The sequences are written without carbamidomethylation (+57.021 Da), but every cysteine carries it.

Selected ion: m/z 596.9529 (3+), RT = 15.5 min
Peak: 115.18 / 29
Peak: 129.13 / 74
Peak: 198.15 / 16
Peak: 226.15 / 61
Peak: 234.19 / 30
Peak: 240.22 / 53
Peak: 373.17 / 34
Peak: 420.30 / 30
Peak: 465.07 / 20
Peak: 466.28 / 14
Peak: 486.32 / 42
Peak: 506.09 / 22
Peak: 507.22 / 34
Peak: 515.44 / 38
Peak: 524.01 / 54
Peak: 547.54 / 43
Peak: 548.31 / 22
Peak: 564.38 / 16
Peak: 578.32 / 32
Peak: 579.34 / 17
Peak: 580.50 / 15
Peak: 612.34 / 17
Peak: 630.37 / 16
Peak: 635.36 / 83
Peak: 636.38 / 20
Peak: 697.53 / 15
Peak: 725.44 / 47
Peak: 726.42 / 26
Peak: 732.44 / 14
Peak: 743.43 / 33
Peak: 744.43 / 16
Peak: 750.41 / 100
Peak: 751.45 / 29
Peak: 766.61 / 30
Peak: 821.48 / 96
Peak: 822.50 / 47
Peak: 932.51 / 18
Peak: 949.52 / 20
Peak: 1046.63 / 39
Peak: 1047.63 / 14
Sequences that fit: {"EKPQM[Oxidation]LPQAN[Deamidated]GASGESK": 0.98}
PTMs: oxidation on M5 and deamidation on N10
Calculated monoisotopic mass: 1787.8360 Da
Error: +0.5 ppm
Backbone bonds with an ion: 11 of 16
Source protein: Rhoptry metalloprotease toxolysin TLN1 (TLN1, S8G9G0)
Taxon: Toxoplasma gondii
Annotation: 129.13 is y1-H2O; 234.19 is y2; 240.22 is b2-H2O; 420.30 is y4; 507.22 is y5; 524.01 is y11(2+); 578.32 is y6; 612.34 is b5-H2O; 630.37 is b5; 635.36 is y7; 636.38 is y7 M+1; 725.44 is b6-H2O; 743.43 is b6; 744.43 is b6 M+1; 750.41 is y8; 751.45 is y8 M+1; 766.61 is y15(2+); 821.48 is y9; 822.50 is y9 M+1; 949.52 is y10; 1046.63 is y11; 1047.63 is y11 M+1

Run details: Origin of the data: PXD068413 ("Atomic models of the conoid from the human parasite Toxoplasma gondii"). Species of origin: Toxoplasma gondii. Protease used: trypsin. Acquired on Orbitrap Eclipse. Low-resolution MS/MS; allow 0.5 m/z on fragment masses.